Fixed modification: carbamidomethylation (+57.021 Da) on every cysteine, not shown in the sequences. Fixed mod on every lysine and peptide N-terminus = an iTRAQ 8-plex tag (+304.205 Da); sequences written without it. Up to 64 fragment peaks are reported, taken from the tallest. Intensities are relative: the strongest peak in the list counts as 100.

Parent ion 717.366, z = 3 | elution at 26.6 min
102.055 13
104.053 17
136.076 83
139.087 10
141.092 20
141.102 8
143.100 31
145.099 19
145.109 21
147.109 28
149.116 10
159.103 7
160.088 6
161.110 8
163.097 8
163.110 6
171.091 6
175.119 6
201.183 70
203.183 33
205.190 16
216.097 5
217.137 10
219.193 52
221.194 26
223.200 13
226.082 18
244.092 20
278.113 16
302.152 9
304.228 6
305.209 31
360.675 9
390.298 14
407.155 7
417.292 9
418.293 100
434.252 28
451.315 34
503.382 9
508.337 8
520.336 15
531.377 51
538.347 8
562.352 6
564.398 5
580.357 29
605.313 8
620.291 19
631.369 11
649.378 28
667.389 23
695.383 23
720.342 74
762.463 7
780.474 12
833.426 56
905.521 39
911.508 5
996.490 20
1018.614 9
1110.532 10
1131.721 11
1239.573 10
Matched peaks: 451.315 = y1, 538.347 = y2, 667.389 = y3, 780.474 = y4, 911.508 = y5, 434.252 = b1, 605.313 = b3, 720.342 = b4, 833.426 = b5, 996.490 = b6, 1110.532 = b7, 1239.573 = b8, 520.336 = y2-H2O, 649.378 = y3-H2O, 762.463 = y4-H2O, 407.155 = int YNE, 102.055 = imm E, 104.053 = imm M, 136.076 = imm Y, 305.209 = tag ion
Possible sequences:
#1 EGNDLYNEMIESK (confidence 0.99)
Mods: only the fixed ones | Chemical formula: C78[13C]14H148N22[15N]2O32S | Matched intensity: 37% | Bond coverage: 11 of 12 | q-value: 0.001 | Protein's organism: Microcystis aeruginosa | Precursor neutral mass: 2149.076 Da | Residues the ladder does not order: G2-N3

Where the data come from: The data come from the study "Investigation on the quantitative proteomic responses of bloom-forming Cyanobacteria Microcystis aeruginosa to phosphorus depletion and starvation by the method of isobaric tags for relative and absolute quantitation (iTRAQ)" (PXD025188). Species of origin: Microcystis aeruginosa. The study asks how phosphorus limitation changes the proteome of the bloom-forming cyanobacterium Microcystis aeruginosa FACHB-905 and its microcystin production. Cultures were grown for 7 days at 5.4, 0.054 or 0 mg/L phosphorus, and biological replicates were combined in one 8-plex iTRAQ experiment. The runs are the 15 SCX fractions of that single labelled mixture. Sample conditions: strain: FACHB-905; material: cells; medium: BG-11 with varied phosphorus; time: 7 days; mixed conditions: phosphorus 5.4 mg/L (2 replicates), 0.054 mg/L (3 replicates), 0 mg/L (3 replicates); fraction: SCX fraction 6. Digest: trypsin. MS/MS on Q Exactive HF, fragmentation by HCD.